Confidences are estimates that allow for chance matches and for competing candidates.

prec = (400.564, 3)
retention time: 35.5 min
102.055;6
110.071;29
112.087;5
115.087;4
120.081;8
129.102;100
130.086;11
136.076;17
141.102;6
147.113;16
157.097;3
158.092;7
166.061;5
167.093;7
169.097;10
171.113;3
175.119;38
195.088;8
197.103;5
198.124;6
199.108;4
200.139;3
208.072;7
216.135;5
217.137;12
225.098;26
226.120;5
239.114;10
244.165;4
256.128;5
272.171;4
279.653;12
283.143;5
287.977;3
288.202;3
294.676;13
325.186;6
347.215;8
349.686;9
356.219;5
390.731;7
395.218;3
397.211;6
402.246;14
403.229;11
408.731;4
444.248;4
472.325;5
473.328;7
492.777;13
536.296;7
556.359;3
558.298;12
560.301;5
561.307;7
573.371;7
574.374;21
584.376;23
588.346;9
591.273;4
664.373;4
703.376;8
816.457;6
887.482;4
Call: KSPALDGKVER
ID confidence: almost certain
Could also be: n/a
Theoretical neutral mass: 1198.6670 Da; Share of listed intensity explained: 25%; Order not shown by the fragments: G7-K8, V9-E10
Peak assignments:
ion	m/z
E immonium	102.06
R-NH3 immonium	112.09
b3^2+	157.10
y1-NH3	158.09
y1	175.12
b2-H2O	198.12
b2-NH3	199.11
b2	216.14
SPA internal	256.13
y5^2+	294.68
PALD internal	397.21
y3	403.23
y7^2+	408.73
y8^2+	444.25
y9^2+	492.78
y10^2+	536.30
y5	588.35
y6	703.38
y7	816.46

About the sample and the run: Organism: Homo sapiens. Sample conditions: strain: primary erythroid progenitor (CFU-E) cells; material: whole cell lysate; clinical group: healthy donor; treatment: unstimulated, growth factor deprived; method: label-free LC-MS/MS, Q Exactive. The peptides come from proteins digested with trypsin. Precursors were fragmented using HCD.